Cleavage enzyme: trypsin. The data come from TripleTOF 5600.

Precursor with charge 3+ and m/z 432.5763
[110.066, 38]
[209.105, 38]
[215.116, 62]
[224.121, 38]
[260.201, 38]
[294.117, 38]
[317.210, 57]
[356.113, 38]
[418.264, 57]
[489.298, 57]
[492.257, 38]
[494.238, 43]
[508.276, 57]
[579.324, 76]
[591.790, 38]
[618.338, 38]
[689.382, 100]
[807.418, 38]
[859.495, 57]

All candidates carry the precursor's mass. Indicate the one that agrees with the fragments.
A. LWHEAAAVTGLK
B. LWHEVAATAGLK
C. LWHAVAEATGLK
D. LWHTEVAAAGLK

C fits best.

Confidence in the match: 99%
Annotation:
  209.105 int. HA
  260.201 y2
  418.264 y4
  489.298 y5
  508.276 b4
  618.338 y6
  689.382 y7
  807.418 b7
  859.495 y9